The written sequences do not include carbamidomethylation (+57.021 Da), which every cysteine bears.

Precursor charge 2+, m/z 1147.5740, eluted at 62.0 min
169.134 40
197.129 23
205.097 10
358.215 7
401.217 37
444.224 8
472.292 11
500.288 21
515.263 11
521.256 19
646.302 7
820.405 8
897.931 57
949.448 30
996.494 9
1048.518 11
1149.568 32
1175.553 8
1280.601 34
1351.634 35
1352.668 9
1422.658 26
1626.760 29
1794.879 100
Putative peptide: FGVPVPAGFAAMTVEEAVEASSK
Confidence: almost certain
Modifications: none | Error: +1.5 ppm | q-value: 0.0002
Fragment assignments:
internal VP-CO: 169.13
internal VP: 197.13
b2: 205.10
b4: 401.22
internal PAGFA: 444.22
a5: 472.29
b5: 500.29
internal PAGFAA: 515.26
y5: 521.26
y8: 820.41
y18 2+: 897.93
y9: 949.45
y10: 1048.52
y11: 1149.57
y12: 1280.60
y13: 1351.63
y14: 1422.66
y16: 1626.76
y18: 1794.88

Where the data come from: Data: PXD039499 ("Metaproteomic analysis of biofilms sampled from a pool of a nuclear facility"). Sample conditions: organism: biofilm bacterial community (Sphingomonas, Caulobacter, Acidovorax); material: biofilm scraped from pool wall; setting: storage pool for radioactive materials in a nuclear facility. enzyme=trypsin. Analysis was carried out on Q Exactive HF.